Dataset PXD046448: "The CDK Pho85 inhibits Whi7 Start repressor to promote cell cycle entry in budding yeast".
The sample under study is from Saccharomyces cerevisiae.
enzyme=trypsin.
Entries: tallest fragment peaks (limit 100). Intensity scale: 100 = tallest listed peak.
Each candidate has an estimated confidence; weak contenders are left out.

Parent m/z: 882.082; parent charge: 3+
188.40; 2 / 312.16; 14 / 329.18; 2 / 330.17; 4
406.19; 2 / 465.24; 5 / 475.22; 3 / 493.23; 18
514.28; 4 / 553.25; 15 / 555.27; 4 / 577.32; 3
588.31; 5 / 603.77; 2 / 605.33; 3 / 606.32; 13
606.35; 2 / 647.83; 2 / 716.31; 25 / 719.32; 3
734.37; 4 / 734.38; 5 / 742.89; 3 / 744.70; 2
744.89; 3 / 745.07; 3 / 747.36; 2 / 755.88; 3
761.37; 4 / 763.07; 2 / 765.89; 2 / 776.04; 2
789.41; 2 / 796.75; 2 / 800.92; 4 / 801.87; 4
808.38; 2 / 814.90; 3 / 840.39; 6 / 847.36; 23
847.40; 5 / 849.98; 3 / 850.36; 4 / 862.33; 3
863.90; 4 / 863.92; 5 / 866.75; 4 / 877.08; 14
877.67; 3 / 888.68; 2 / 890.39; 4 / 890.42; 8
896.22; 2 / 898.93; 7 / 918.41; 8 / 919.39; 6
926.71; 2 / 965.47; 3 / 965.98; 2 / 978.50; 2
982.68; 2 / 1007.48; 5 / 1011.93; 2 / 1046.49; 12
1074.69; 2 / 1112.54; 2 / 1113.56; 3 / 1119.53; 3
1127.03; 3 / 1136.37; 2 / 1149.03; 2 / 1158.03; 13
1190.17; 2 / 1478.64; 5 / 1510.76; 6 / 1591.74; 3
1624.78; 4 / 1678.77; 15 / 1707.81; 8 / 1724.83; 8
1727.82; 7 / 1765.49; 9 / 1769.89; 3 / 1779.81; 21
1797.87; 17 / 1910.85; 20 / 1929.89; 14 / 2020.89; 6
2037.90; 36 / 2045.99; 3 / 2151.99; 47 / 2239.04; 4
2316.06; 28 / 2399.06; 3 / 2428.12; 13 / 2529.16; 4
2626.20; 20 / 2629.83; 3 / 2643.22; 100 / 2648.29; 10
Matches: no confident match